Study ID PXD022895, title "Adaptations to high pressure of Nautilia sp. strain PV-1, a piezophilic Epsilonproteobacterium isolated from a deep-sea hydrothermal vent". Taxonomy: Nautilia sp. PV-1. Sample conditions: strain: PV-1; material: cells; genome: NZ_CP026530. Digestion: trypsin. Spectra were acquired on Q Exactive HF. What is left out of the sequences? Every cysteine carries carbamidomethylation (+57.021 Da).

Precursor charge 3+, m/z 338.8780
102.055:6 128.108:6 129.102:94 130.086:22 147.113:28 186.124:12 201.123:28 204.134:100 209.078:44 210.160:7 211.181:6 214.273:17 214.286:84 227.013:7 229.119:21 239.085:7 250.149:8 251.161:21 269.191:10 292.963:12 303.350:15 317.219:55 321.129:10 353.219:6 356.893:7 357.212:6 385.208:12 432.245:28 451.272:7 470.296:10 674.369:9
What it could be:
1) LKVELDLGK	0.99
Mods: none; Monoisotopic mass: 1013.6121 Da; Mass error: +0.1 ppm; Intensity explained: 54%; Backbone bonds with an ion: 7 of 8; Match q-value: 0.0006; Precursor neutral mass: 1013.612 Da; Order not shown by the fragments: K2-V3
Peaks accounted for:
102.055 6 imm(E)
128.108 6 n/a
129.102 94 y1-H2O
130.086 22 y1-NH3
147.113 28 y1
186.124 12 y2-H2O
201.123 28 n/a
204.134 100 y2
209.078 44 n/a
210.160 7 n/a
211.181 6 n/a
214.273 17 n/a
214.286 84 n/a
227.013 7 n/a
229.119 21 n/a
239.085 7 n/a
250.149 8 n/a
251.161 21 n/a
269.191 10 n/a
292.963 12 n/a
303.350 15 n/a
317.219 55 y3
321.129 10 n/a
353.219 6 n/a
356.893 7 n/a
357.212 6 internal KVE
385.208 12 n/a
432.245 28 y4
451.272 7 y8++
470.296 10 b4
674.369 9 y6